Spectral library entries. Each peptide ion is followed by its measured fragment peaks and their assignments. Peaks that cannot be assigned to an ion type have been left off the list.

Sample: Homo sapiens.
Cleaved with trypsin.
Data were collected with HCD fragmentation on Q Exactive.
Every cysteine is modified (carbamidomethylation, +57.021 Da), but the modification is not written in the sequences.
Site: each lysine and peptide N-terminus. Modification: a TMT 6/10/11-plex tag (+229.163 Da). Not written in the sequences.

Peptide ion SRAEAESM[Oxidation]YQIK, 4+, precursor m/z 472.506
1. 136.076 ... 697 [imm(Y)]
2. 230.170 ... 561 [cleaved tag]
3. 237.155 ... 40 [b(2)^2+]
4. 337.195 ... 192 [b(4)^2+]
5. 372.713 ... 118 [b(5)^2+]
6. 376.276 ... 999 [y(1)]
7. 437.235 ... 660 [b(6)^2+]
8. 480.750 ... 600 [b(7)^2+]
9. 489.360 ... 714 [y(2)]
10. 554.269 ... 440 [b(8)^2+]
11. 600.392 ... 260 [y(3)-NH3]
12. 656.354 ... 53 [b(4)-NH3]
13. 960.489 ... 43 [b(7)]
Probability: 99%